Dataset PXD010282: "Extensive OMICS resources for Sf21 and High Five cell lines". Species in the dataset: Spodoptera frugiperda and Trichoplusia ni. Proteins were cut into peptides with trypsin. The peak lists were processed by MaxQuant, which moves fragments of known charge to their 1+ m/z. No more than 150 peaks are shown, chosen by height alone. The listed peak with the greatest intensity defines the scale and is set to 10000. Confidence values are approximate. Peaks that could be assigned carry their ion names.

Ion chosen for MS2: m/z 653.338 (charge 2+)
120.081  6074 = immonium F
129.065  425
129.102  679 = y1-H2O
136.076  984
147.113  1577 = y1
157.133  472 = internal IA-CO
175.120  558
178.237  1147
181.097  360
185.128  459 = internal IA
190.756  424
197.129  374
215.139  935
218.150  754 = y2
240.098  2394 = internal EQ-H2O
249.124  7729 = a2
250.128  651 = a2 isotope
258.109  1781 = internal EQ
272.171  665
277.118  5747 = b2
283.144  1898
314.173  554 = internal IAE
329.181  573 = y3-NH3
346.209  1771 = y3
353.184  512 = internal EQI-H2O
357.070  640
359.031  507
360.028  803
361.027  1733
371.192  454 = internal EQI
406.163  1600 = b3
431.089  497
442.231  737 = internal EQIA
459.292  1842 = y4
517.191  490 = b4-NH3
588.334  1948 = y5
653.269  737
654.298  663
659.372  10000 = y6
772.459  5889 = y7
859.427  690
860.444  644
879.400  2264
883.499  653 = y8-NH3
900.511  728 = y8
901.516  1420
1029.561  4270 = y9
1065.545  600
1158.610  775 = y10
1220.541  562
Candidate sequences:
1. FEEQIAELQAK: 99%
PTMs: none
Monoisotopic mass: 1304.6612 Da
Intensity explained: 76%
Bonds covered: 10 of 10
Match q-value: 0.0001
Organism: Trichoplusia ni
Neutral mass: 1304.661 Da
Order not fixed by the main ion series: none